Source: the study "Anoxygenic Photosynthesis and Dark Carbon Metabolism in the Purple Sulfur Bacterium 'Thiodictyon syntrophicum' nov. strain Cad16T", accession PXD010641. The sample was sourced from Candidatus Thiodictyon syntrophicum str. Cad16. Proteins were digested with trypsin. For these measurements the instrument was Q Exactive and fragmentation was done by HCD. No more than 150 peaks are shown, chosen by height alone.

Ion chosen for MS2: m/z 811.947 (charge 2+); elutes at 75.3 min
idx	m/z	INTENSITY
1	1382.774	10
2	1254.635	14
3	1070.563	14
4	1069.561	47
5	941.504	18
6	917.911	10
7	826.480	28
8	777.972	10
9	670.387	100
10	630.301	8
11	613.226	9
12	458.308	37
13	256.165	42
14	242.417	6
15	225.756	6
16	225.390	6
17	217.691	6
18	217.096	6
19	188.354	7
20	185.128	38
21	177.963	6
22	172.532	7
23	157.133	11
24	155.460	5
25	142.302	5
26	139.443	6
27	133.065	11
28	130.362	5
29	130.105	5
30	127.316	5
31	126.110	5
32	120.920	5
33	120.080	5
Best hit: ALALGQGADGVPDGLLR, probability 99%
Modifications: none
Formula: C70H119N21O23
Calculated monoisotopic mass: 1621.8788 Da
Intensity explained: 69%
Bonds covered: 8 of 16
Protein's organism: Candidatus Thiodictyon
Order not shown by the fragments: A1-L2, G5-Q6, G7-A8, G10-V11, P12-D13, G14-R17
Matched peaks: 670.387 is y6, 1069.561 is y11, 256.165 is b3, 185.128 is b2, 458.308 is y4, 826.480 is y8, 941.504 is y9, 1070.563 is y11 iso1, 1254.635 is y13, 157.133 is a2